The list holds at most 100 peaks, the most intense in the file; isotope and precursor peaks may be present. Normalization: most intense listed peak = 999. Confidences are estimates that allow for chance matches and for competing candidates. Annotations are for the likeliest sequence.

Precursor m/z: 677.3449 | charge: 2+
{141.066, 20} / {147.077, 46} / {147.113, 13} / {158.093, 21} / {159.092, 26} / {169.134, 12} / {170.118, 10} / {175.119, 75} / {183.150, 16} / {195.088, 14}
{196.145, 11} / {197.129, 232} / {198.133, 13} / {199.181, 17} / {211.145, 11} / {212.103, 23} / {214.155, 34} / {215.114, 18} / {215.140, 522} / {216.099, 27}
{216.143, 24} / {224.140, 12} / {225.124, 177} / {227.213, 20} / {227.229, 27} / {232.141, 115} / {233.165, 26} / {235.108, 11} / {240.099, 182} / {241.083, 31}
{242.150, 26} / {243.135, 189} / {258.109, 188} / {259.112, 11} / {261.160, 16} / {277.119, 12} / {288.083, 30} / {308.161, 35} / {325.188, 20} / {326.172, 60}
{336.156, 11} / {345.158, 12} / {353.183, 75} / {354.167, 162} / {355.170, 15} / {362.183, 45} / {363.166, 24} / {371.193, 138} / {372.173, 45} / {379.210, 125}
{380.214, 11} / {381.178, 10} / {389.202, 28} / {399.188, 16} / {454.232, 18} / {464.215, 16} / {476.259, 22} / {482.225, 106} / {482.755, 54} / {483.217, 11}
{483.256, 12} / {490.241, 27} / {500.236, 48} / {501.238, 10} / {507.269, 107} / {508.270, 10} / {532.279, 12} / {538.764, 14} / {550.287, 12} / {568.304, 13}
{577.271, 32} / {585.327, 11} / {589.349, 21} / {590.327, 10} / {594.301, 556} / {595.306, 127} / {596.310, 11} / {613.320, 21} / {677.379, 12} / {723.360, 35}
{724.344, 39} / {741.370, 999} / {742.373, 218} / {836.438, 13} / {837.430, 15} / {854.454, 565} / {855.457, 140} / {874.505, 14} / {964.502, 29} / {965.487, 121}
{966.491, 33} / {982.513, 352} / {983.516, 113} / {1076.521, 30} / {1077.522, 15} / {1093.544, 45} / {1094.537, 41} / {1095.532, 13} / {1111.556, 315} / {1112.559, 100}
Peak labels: 175.12 (y1 +R) | 232.14 (y2 +G) | 379.21 (y3 +F) | 507.27 (y4 +Q) | 594.30 (y5 +S) | 741.37 (y6 +F) | 371.19 (y6 2+) | 854.45 (y7 +L) | 982.51 (y8 +Q) | 1111.56 (y9 +E) | 243.14 (b2 +EL) | 372.17 (b3 +E) | 500.24 (b4 +Q) | 613.32 (b5 +L) | 158.09 (y1-NH3) | 215.11 (y2-NH3) | 362.18 (y3-NH3) | 490.24 (y4-NH3) | 577.27 (y5-NH3) | 723.36 (y6-H2O) | 724.34 (y6-NH3) | 836.44 (y7-H2O) | 837.43 (y7-NH3) | 964.50 (y8-H2O) | 965.49 (y8-NH3) | 482.76 (y8-H2O 2+) | 1093.54 (y9-H2O) | 225.12 (b2-H2O) | 354.17 (b3-H2O) | 482.23 (b4-H2O) | 215.14 (a2) | 585.33 (a5) | 214.16 (QL-CO internal) | 216.10 (SQ internal) | 233.17 (LF-CO internal) | 235.11 (FS internal) | 240.10 (EQ-H2O internal) | 242.15 (QL internal) | 258.11 (EQ internal) | 261.16 (LF internal) | 345.16 (FSQ-H2O internal) | 363.17 (FSQ internal) | 216.14 (a2 13C) | 259.11 (EQ internal 13C) | 355.17 (b3-H2O 13C) | 380.21 (y3 13C) | 483.26 (y8-H2O 2+ 13C) | 501.24 (b4 13C) | 508.27 (y4 13C) | 595.31 (y5 13C) | 596.31 (y5 13C2) | 742.37 (y6 13C) | 855.46 (y7 13C) | 966.49 (y8-NH3 13C) | 983.52 (y8 13C) | 1112.56 (y9 13C)
Proposed peptides: {"ELEQLFSQFGR": "99%"}
Intensity explained: 85%
Backbone bonds with an ion: 9 of 10
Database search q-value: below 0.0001
Source protein: ELAV-like protein (elavl2, A0A2R8S0A2)
Residues: 169-179
Taxon: Danio rerio
Stretches of unproven order: E1-L2

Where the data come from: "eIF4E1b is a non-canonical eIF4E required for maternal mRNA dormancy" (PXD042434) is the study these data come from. Species of origin: Danio rerio. Digestion: trypsin. Fragmentation: HCD.